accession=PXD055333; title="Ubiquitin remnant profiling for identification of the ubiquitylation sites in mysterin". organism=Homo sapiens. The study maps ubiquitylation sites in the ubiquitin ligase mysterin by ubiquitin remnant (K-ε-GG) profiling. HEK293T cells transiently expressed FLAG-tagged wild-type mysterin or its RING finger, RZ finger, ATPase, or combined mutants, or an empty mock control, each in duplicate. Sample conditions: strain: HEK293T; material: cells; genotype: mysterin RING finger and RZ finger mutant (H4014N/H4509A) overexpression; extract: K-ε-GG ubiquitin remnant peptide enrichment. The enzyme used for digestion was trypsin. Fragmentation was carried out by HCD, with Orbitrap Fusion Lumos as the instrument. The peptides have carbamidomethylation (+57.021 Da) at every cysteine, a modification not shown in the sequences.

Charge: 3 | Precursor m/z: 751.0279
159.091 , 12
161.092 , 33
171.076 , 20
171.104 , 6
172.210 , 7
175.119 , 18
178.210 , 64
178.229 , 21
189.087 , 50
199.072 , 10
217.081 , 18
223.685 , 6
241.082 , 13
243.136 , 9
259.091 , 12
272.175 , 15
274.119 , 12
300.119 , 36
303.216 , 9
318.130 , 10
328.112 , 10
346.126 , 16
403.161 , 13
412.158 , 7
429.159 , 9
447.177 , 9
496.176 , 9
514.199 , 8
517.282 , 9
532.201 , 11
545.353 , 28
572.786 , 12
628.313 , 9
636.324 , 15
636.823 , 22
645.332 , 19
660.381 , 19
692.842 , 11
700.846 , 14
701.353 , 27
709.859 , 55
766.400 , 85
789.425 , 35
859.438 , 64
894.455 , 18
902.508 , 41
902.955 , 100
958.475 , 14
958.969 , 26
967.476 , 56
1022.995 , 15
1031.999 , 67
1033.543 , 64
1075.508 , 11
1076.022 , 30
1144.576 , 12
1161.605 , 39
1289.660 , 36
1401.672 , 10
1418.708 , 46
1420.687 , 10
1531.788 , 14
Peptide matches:
1. TSEESWIEQQMLEDK(+114.04)KR: 0.80
2. TSEESWIEQQMLEDKK(+114.04)R: 0.15
The doubt is over which residue is modified.
Organism: Homo sapiens | Measured neutral mass: 2250.062 Da
Explained peaks (top candidate): 159.091 is imm(W); 161.092 is a2; 171.076 is b2-H2O; 175.119 is y1; 189.087 is b2; 199.072 is int SE-H2O; 217.081 is int SE; 241.082 is int EE-H2O; 243.136 is int IE; 259.091 is int EE; 274.119 is int SW; 300.119 is b3-H2O; 303.216 is y2; 318.130 is b3; 328.112 is int SEE-H2O; 346.126 is int SEE; 403.161 is int ESW; 429.159 is b4-H2O; 447.177 is b4; 517.282 is y7++; 532.201 is int EESW; 545.353 is y3; 572.786 is y8-NH3++; 636.324 is y9-H2O++; 636.823 is y9-NH3++; 645.332 is y9++; 660.381 is y4; 700.846 is y10-H2O++; 701.353 is y10-NH3++; 709.859 is y10++; 766.400 is y11++; 789.425 is y5; 859.438 is y12++; 894.455 is y13-NH3++; 902.508 is y6; 902.955 is y13++; 958.475 is y14-H2O++; 958.969 is y14-NH3++; 967.476 is y14++; 1022.995 is y15-H2O++; 1031.999 is y15++; 1033.543 is y7; 1075.508 is y16++; 1144.576 is y8-NH3; 1161.605 is y8; 1289.660 is y9; 1401.672 is y10-NH3; 1418.708 is y10; 1531.788 is y11